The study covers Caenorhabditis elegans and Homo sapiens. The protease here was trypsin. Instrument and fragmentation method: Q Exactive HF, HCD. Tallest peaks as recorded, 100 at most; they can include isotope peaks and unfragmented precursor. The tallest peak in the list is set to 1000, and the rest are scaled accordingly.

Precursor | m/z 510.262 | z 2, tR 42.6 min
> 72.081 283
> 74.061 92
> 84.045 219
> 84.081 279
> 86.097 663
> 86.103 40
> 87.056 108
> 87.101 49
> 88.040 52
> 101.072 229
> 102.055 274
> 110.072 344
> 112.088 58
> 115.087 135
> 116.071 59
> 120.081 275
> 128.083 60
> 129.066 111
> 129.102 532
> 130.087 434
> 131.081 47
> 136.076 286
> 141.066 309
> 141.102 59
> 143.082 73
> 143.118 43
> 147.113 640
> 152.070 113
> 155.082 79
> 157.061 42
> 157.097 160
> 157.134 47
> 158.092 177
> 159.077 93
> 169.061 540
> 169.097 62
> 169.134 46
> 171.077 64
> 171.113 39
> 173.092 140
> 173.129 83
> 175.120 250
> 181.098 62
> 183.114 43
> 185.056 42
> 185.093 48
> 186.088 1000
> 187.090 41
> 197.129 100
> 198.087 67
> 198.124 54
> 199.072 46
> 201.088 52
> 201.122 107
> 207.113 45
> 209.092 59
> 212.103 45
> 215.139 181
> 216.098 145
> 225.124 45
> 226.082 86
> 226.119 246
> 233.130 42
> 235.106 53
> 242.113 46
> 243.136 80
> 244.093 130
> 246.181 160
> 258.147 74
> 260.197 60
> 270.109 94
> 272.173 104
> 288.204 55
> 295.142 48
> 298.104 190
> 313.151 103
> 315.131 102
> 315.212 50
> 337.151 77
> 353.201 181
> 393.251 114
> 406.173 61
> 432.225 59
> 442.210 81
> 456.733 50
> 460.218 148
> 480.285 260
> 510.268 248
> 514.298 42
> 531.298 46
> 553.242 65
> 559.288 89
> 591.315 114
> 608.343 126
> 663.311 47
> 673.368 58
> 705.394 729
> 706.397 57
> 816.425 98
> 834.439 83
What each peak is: y1+ +K (147.113), y2+ +V (246.181), y3+ +F (393.251), y4+ +S (480.285), y5+ +Q (608.343), y6+ +P (705.394), y6++ (353.201), y7+ +E (834.439), b2+ +AN (186.088), b3+ +E (315.131), y1-H2O+ (129.102), y1-NH3+ (130.087), y5-NH3+ (591.315), y7-H2O+ (816.425), b2-NH3+ (169.061), b3-NH3+ (298.104), a2+ (158.092), int(PQS-H2O) (295.142), int(PQS) (313.151), int(PQSF) (460.218), int(PQSFV) (559.288), imm. V (72.081), imm. E-H2O (84.045), imm. K-NH3 (84.081), imm. N (87.056), imm. Q (101.072), imm. E (102.055), imm. F (120.081), b2+ iso1 (187.090), y6+ iso1 (706.397)
Putative peptide: ANEPQSFVK
Estimated confidence: secure, 99%
Chemical formula: C45H70N12O15; Theoretical neutral mass: 1018.5084 Da; Share of listed intensity explained: 53%; Species: Caenorhabditis elegans; Residues whose order the peaks leave open: A1-N2